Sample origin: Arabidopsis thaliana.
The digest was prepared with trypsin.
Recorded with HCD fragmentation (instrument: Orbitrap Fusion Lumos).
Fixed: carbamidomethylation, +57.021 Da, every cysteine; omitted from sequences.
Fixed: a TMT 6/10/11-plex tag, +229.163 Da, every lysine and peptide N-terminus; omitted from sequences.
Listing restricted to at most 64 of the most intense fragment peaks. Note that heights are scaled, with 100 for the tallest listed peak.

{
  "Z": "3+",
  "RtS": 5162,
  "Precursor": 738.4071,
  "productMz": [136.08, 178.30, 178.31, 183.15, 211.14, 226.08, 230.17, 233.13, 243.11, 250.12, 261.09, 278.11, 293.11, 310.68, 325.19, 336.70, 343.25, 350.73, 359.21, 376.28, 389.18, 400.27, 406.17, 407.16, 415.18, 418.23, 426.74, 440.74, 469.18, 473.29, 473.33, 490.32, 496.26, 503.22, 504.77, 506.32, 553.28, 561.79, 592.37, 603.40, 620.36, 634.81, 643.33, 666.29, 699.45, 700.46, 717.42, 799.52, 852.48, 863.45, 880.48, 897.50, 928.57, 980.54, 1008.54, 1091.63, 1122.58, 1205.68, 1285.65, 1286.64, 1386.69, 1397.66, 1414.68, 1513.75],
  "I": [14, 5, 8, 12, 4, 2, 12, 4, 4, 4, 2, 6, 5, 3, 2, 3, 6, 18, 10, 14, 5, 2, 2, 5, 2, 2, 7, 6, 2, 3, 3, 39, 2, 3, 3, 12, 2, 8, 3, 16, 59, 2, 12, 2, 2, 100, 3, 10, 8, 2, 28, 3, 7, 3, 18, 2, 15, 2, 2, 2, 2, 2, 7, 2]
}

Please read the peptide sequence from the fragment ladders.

The precursor ion at m/z 738.4071 carries charge 3+, so its neutral mass is 2212.199 Da.

Starting from water plus a proton (19.018), the y series reads from the C-terminus:
y1 376.28: +357.26 = K(+229.16)
y2 490.32: +114.04 = N
y3 603.40: +113.08 = L/I
y4 700.46: +97.06 = P
y5 799.52: +99.06 = V
y6 928.57: +129.05 = E
y7 1091.63: +163.06 = Y
y8 1205.68: +114.05 = N
The gap from the last y ion to the whole peptide (MH+) is 1007.53, which corresponds to a gap that this step does not resolve

From a start of one proton (1.007), the b ions read from the N-terminal end:
b1 343.25: +342.24 = L/I with the terminal +229.16
b2 506.32: +163.07 = Y
b3 620.36: +114.04 = N
b4 717.42: +97.06 = P
b5 880.48: +163.06 = Y
b6 1008.54: +128.06 = Q
b7 1122.58: +114.04 = N
b8 1285.65: +163.07 = Y
b9 1414.68: +129.03 = E
b10 1513.75: +99.07 = V

Match: LYNPYQNYEVPINK, calculated mass 2212.193 Da. Telling L from I takes more than these masses.

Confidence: 99%
Ion assignments:
136.08 imm(Y)
183.15 int. PI-CO
211.14 int. PI
230.17 tag ion
243.11 int. QN
250.12 int. YN-CO
278.11 int. YN
293.11 int. YE
325.19 int. PIN
343.25 b1
350.73 y4^2
376.28 y1
389.18 int. PYQ
400.27 y5^2
406.17 int. YQN
407.16 int. NYE
473.29 y2-NH3
490.32 y2
503.22 int. NPYQ
506.32 b2
592.37 a3
603.40 y3
620.36 b3
666.29 int. PYQNY
700.46 y4
717.42 b4
799.52 y5
852.48 a5
863.45 b5-NH3
880.48 b5
928.57 y6
980.54 a6
1008.54 b6
1091.63 y7
1122.58 b7
1205.68 y8
1285.65 b8
1286.64 b8 13C
1386.69 a9
1397.66 b9-NH3
1414.68 b9
1513.75 b10